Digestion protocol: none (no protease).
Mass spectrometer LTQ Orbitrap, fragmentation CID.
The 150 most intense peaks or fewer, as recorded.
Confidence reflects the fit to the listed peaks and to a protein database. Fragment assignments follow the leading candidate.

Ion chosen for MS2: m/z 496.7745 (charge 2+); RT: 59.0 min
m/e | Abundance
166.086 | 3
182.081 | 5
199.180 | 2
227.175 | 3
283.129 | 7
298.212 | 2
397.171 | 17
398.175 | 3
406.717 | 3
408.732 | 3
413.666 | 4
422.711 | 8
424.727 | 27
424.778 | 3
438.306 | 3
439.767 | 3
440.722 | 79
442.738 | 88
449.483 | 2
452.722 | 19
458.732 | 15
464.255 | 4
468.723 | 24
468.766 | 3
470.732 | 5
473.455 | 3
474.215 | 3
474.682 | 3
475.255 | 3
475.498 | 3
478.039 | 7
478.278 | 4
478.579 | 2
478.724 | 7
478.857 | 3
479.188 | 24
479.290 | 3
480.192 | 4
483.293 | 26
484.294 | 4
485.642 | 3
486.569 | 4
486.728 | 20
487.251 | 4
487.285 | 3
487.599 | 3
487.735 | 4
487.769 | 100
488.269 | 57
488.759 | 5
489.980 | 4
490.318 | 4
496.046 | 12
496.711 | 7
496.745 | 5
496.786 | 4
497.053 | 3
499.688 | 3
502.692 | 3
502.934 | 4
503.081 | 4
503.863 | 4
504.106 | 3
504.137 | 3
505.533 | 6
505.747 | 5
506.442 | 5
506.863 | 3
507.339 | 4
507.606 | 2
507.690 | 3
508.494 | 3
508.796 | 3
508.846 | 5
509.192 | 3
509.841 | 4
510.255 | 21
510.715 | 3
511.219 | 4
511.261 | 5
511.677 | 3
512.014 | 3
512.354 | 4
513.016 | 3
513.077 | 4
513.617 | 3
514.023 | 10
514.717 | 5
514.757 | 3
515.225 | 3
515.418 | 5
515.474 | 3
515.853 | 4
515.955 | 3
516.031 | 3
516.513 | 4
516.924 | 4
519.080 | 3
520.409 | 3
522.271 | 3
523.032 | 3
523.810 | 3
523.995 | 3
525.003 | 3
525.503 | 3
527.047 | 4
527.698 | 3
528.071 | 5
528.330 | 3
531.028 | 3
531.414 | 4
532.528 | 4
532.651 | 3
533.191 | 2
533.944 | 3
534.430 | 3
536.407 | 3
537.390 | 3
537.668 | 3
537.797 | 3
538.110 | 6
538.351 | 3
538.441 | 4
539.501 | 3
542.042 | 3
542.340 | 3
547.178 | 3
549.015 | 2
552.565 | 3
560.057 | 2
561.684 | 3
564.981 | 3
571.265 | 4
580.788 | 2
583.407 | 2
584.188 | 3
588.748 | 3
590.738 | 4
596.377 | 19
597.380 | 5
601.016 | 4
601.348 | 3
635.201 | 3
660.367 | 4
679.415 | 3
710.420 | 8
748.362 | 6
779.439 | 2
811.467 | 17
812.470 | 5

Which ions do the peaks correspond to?
182.081 → y1
283.129 → y2
397.171 → y3
510.255 → y4
227.175 → b2
298.212 → b3
483.293 → b5
596.377 → b6
710.420 → b7
811.467 → b8
748.362 → y7-H2O
199.180 → a2
487.769 → precursor-H2O++
398.175 → y3 M+1
484.294 → b5 M+1
488.269 → precursor-H2O++ M+1
511.261 → y4 M+1
597.380 → b6 M+1
812.470 → b8 M+1

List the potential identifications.
1) LIAGQINTY [99%]

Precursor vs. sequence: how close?
Since the calculated m/z is 496.7742, the error works out to +0.6 ppm.

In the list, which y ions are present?
y1, y2, y3 and y4.